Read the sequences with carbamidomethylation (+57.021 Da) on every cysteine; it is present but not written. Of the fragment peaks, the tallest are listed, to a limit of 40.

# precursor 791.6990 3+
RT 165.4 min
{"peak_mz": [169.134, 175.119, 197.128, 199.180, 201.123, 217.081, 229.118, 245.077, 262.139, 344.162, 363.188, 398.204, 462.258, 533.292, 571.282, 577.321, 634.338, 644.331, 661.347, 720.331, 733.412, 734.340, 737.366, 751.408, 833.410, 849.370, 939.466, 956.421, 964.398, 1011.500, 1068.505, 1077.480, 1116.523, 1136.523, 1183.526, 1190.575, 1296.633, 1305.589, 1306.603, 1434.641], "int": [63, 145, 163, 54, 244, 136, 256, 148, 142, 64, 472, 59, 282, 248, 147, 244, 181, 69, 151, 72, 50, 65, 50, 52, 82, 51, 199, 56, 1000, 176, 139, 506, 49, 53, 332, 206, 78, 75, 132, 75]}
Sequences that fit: {"VRGEEYDDLLDEFMQAVTDK": "very high"}
Elemental formula: C102H157N25O38S; Calculated mass: 2372.0842 Da; Mass error: -3.8 ppm; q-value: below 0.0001; Protein match: NADP-dependent malic enzyme, mitochondrial (Me3, Q8BMF3); Protein positions: 251-270; Stretches of unproven order: V1-E5, F13-M14, D19-K20
Annotation: 964.398 (b_8), 1077.480 (b_9), 363.188 (y_3), 1183.526 (y_10), 462.258 (y_4), 229.118 (internal-DL), 533.292 (y_5), 201.123 (internal-VT), 1190.575 (b_10), 939.466 (y_8), 661.347 (y_6), 245.077 (internal-DE), 571.282 (b_5), 262.139 (y_2), 1068.505 (y_9), 217.081 (internal-TD), 1296.633 (y_11), 1305.589 (b_11), 1434.641 (b_12), 644.331 (y_6-NH3), 734.340 (b_6), 956.421 (b_16^2+), 849.370 (b_7)

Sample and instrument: The biological material was derived from Mus musculus. Sample conditions: material: whole brain lysate immunoprecipitate; treatment: anti-Gαo IP, GDP; dose: 100 µM nucleotide; extract: gel plug in-gel tryptic digest. Cleavage enzyme: trypsin. Recorded on Q Exactive Plus.